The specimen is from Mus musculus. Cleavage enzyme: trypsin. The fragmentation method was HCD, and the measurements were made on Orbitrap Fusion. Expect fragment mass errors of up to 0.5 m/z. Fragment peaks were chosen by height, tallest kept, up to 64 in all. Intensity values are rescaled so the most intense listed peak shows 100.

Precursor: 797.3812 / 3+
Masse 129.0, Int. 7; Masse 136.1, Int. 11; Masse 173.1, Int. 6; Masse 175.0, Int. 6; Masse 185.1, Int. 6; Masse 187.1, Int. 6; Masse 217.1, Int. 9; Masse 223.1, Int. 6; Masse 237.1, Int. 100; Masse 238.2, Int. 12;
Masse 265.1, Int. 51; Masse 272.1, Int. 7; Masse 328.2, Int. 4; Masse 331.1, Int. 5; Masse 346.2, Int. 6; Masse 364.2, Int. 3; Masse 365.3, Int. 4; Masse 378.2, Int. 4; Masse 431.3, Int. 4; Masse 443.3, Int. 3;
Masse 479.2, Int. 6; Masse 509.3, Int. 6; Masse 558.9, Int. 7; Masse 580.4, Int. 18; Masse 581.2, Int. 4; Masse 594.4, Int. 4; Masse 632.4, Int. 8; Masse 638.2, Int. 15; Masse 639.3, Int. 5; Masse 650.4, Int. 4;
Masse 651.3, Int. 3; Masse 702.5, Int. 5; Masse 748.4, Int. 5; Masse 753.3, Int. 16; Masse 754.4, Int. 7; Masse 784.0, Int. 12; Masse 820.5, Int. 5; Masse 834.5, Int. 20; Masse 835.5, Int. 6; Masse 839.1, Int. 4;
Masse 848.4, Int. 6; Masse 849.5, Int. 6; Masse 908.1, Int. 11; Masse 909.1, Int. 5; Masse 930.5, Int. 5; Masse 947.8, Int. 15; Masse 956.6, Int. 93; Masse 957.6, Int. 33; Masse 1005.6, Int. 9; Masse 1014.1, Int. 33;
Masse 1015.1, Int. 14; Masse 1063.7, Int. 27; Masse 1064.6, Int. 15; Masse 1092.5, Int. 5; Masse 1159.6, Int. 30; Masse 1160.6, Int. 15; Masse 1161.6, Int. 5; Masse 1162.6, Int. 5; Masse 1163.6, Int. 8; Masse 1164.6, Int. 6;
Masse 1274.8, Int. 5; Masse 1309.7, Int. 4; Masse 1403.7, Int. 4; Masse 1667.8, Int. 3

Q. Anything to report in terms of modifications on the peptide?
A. No, there is none to report.

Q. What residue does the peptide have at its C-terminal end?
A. It is lysine (K).

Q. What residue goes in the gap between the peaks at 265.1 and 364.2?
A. The match is valine (V): gap 99.1, residue mass 99.1.

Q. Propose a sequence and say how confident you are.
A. TYVDPFTYEDPNQAVREFAK (0.99)

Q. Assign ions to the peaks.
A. 237.1 (a2), 956.6 (y16^2), 265.1 (b2), 1014.1 (y17^2), 1159.6 (y10), 1063.7 (y18^2), 834.5 (y14^2), 580.4 (y10^2), 638.2 (y11^2 or y16^3), 1160.6 (y10 isotope), 947.8 (y16-H2O^2 or y16-NH3^2), 784.0 (y13^2), 908.1 (y15^2), 136.1 (imm. Y), 129.0 (y1-H2O), 346.2 (b3-H2O), 479.2 (b4), 702.5 (y12^2), 820.5 (y7), 1274.8 (y11), 930.5 (y8-H2O), 1403.7 (y12), 650.4 (y5), 365.3 (y3), 1667.8 (y14), 364.2 (b3)